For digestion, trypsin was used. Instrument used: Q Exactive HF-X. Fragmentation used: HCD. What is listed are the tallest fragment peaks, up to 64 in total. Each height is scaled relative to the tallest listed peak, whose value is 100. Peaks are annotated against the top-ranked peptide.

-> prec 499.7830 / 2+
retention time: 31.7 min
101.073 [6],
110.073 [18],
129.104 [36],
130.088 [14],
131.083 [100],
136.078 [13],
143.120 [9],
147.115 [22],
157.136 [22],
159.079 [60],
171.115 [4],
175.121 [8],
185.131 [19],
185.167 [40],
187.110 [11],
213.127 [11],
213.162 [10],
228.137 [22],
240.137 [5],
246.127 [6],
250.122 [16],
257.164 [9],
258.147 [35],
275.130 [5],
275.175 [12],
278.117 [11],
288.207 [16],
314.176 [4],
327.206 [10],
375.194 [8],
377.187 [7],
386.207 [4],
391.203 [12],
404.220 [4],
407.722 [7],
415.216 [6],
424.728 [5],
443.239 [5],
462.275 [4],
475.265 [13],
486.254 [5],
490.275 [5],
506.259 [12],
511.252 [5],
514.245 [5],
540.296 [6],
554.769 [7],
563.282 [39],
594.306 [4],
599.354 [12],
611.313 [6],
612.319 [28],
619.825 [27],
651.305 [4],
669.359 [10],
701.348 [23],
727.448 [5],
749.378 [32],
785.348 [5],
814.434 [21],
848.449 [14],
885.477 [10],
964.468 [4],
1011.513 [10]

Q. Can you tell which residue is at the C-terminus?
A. K, lysine.

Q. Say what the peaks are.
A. 147.115 is y1+ +K, 415.216 is y3+ +HM, 486.254 is y4+ +A, 701.348 is y6+ +SQ, 814.434 is y7+ +L, 407.722 is y7++, 885.477 is y8+ +A, 443.239 is y8++, 185.131 is b2+ +LA, 129.104 is y1-H2O+, 130.088 is y1-NH3+, 157.136 is a2+, 101.073 is immonium Q, 110.073 is immonium H

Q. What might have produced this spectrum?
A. LALSQAHMK, 0.99
Likely interfering peptide: SAVINYVHHAEQK (3+), giving 159.079 is b2+, 258.147 is b3+, 275.175 is y2+, 404.220 is y3+, 612.319 is y5+, 749.378 is y6+, 848.449 is y7+, 1011.513 is y8+